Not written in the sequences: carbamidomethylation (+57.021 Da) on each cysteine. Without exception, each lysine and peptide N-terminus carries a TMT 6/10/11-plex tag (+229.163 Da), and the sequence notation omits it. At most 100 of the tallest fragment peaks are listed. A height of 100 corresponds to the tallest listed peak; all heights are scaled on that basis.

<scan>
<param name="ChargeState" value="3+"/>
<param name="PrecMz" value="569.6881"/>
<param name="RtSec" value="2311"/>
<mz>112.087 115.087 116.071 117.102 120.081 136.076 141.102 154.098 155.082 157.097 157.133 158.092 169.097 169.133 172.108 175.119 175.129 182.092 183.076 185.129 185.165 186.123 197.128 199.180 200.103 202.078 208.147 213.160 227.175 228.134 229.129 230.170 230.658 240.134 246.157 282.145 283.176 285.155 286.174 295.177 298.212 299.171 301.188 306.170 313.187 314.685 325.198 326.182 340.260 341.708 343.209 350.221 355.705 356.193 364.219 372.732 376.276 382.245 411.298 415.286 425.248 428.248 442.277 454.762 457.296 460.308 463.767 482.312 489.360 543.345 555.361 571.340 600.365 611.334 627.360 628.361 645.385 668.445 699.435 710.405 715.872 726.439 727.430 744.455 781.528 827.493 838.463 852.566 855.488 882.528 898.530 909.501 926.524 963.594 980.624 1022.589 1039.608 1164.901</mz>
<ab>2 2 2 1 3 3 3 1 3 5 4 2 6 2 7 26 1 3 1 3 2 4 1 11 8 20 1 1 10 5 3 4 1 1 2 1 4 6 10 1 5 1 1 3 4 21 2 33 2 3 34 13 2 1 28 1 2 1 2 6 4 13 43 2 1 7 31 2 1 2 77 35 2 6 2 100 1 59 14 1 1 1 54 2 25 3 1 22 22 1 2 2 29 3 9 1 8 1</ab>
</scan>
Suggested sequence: NVQGVQALILVPAR
Conf.: very high
Close rivals: none
PTMs: only the fixed ones
Elemental formula: C74[13C]4H136N21[15N]O20
Monoisotopic mass: 1706.0406 Da
Explained intensity: 78%
Cleavages seen: 11 of 13
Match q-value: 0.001
Fragment assignments: imm R-17 112.087; int PA-28 141.102; int GV 157.097; int AL-28 157.133; y(1)-17 158.092; int PA 169.097; int VP-28 169.133; y(3)^2 172.108; y(1) 175.119; int AL 185.129; int LV-28 185.165; int VP 197.128; int LI-28 199.180; int QA 200.103; int LV 213.160; int LI 227.175; int VQ 228.134; y(2)-17 229.129; cleaved tag 230.170; y(2) 246.157; int VQG 285.155; int ALI 298.212; int VQA 299.171; int QAL 313.187; y(3)-18 325.198; y(3)-17 326.182; int LIL 340.260; y(3) 343.209; int GVQA 356.193; int ALIL 411.298; a(2) 415.286; y(4)-17 425.248; y(4) 442.277; a(3) 543.345; y(5) 555.361; b(3) 571.340; a(4) 600.365; b(4)-17 611.334; b(4) 628.361; y(6) 668.445; a(5) 699.435; b(5)-17 710.405; b(5) 727.430; y(7) 781.528; a(6) 827.493; b(6)-17 838.463; y(8) 852.566; b(6) 855.488; a(7) 898.530; b(7)-17 909.501; b(7) 926.524; y(9)-17 963.594; y(9) 980.624; b(8)-17 1022.589; b(8) 1039.608

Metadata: Sample species: Chryseobacterium sp. P567. Sample details: strain: WX1; material: cells; time: 24 h; medium: doxycycline degradation medium. Proteins were digested with trypsin. Note that the data were acquired on Orbitrap Exploris 480 with HCD fragmentation.